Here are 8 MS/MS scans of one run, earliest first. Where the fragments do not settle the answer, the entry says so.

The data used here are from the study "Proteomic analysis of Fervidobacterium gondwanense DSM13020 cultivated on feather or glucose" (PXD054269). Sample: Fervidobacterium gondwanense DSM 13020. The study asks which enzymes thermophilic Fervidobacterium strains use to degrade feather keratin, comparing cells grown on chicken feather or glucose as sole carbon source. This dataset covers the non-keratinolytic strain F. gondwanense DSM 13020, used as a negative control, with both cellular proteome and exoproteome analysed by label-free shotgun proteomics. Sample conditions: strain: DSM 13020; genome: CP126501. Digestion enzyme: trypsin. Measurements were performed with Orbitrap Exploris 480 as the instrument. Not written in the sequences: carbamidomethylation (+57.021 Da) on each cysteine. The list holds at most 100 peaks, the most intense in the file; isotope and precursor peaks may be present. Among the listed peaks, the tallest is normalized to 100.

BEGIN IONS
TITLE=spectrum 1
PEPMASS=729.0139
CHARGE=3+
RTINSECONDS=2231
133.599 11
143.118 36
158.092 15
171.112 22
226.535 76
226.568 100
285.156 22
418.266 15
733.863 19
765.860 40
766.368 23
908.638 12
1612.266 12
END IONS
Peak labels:
ion	m/z
y4	418.27
y13(2+)	765.86
b2 +AV	171.11
b3 +N	285.16
y13-64(2+)	733.86
a2	143.12
y13(2+) M+1	766.37
Candidate peptides:
#1 AVNAGQNPTM[+15.9949]M[+15.9949]DVYKDASLK	60%
Neutral mass: 2184.020 Da

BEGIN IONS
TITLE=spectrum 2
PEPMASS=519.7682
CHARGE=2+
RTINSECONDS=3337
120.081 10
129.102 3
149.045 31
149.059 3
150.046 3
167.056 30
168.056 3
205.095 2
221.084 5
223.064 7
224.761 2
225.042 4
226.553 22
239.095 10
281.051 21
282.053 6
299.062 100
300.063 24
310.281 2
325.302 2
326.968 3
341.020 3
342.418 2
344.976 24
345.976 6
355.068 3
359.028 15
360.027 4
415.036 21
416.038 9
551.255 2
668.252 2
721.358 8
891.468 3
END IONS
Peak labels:
ion	m/z
y5	551.26
y7 +AV	721.36
y9 +GI	891.47
b2 +FG	205.10
y1-18	129.10
immonium F	120.08
Candidate peptides:
#1 FGIAVMEGSK	90%
Error: +0.3 ppm; Bonds covered: 4 of 9; Neutral mass: 1037.522 Da; Order not shown by the fragments: A4-V5, M6-K10

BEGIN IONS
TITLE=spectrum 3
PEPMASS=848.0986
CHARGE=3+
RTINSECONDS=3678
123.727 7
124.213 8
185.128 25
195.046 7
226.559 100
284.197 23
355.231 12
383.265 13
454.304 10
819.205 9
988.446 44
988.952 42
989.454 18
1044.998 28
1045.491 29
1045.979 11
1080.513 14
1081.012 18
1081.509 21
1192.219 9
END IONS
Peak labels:
ion	m/z
y19(2+)	988.45
y20(2+) +I	1045.00
y21(2+) +A	1080.51
b2 +LA	185.13
b3 +V	284.20
b4 +V	383.27
b5 +A	454.30
y19(2+) M+1	988.95
y19(2+) M+2	989.45
y20(2+) M+1	1045.49
y21(2+) M+1	1081.01
y21(2+) M+2	1081.51
Candidate peptides:
#1 LAVVAIGGNAVNRPGEEATAENMMK	60%
Neutral mass: 2541.274 Da

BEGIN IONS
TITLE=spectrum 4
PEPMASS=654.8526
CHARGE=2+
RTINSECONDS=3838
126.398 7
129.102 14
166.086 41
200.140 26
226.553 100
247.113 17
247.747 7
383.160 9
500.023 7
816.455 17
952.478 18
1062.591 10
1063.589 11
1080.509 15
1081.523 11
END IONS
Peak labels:
ion	m/z
y8	816.46
y10 +FV	1062.59
b2 +VM[+15.9949]	247.11
y1-18	129.10
y10 M+1	1063.59
Candidate peptides:
#1 VM[+15.9949]FVVNAANISK	60%
Neutral mass: 1307.691 Da

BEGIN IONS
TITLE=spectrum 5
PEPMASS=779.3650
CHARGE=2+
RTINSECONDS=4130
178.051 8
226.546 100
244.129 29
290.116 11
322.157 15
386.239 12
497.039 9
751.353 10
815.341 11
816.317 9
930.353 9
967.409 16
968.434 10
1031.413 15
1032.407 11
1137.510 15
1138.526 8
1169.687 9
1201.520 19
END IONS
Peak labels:
ion	m/z
y2 +M[+15.9949]R	322.16
y7	815.34
y8 +D	930.35
y9 +T	1031.41
y11 +GL	1201.52
b3 +SGV	244.13
y9-64	967.41
y9 M+1	1032.41
Candidate peptides:
#1 SGVLGLTDGFSSDM[+15.9949]R	90%
Error: +0.9 ppm; Bonds covered: 6 of 14; Neutral mass: 1556.715 Da; Order not shown by the fragments: S1-V3, G5-L6, G9-D13, M14-R15

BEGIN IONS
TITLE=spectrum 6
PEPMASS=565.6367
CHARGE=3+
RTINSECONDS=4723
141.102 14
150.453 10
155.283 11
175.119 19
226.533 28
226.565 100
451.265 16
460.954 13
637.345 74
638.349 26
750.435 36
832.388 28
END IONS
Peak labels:
ion	m/z
y1 +R	175.12
y3 +YI	451.27
y4 +W	637.35
y5 +I	750.44
b8	832.39
y4 M+1	638.35
Candidate peptides:
#1 LTKDGGMEIIWYIR	90%
Error: +1.2 ppm; Bonds covered: 5 of 13; Neutral mass: 1693.888 Da; Order not shown by the fragments: L1-E8, Y12-I13

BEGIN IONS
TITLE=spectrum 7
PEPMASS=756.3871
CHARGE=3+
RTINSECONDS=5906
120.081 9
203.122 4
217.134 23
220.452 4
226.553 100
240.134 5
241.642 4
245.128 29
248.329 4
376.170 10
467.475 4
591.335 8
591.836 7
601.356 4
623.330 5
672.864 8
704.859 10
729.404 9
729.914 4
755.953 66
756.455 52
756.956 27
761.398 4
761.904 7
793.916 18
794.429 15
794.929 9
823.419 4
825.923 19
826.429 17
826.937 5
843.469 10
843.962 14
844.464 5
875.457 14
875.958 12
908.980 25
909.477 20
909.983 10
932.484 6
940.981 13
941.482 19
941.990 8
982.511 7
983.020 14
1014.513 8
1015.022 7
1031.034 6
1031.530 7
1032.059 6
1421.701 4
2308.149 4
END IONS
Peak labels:
ion	m/z
y11(2+)	623.33
y12(2+) +Y	704.86
y13(2+) +L	761.40
y14(2+) +E	825.92
y15(2+) +V	875.46
y16(2+) +M	940.98
y17(2+) +F	1014.51
b3 +AAP	240.13
y12-64(2+)	672.86
y13-64(2+)	729.40
y16-64(2+)	908.98
y17-64(2+)	982.51
internal-PFM	376.17
immonium F	120.08
y13(2+) M+1	761.90
y14(2+) M+1	826.43
y14(2+) M+2	826.94
y15(2+) M+1	875.96
y16-64(2+) M+1	909.48
y16-64(2+) M+2	909.98
y16(2+) M+1	941.48
y16(2+) M+2	941.99
y17-64(2+) M+1	983.02
y17(2+) M+1	1015.02
Candidate peptides:
#1 AAPFMVELYGM[+15.9949]FINAAPRPR	90%
Error: +0.2 ppm; Bonds covered: 7 of 19; Neutral mass: 2266.139 Da; Order not shown by the fragments: A1-P3, G10-R20

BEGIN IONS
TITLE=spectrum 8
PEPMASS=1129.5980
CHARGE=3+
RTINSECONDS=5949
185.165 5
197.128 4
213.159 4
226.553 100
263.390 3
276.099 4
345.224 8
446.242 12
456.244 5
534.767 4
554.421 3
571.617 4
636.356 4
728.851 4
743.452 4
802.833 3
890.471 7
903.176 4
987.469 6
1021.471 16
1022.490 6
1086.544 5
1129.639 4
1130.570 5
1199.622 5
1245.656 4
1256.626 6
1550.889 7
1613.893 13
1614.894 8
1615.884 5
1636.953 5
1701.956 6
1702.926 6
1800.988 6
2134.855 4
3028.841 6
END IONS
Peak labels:
ion	m/z
y3 +AVR	345.22
y7	743.45
y8 +M[+15.9949]	890.47
y15	1613.89
b2 +VI	213.16
b9	987.47
b10 +V	1086.54
b11 +L	1199.62
b12 +G	1256.63
b10-18(2+)	534.77
b14-18(2+)	728.85
a2	185.17
internal-GMS	276.10
y15 M+1	1614.89
y15 M+2	1615.88
Candidate peptides:
#1 VIADKDDETVLGMSIVSPVATELIM[+15.9949]EGVIAVR	90%
Error: -0.1 ppm; Bonds covered: 9 of 31; Neutral mass: 3385.772 Da; Order not shown by the fragments: V1-I2, A3-T9, M13-S17, P18-I24, E26-I29, A30-R32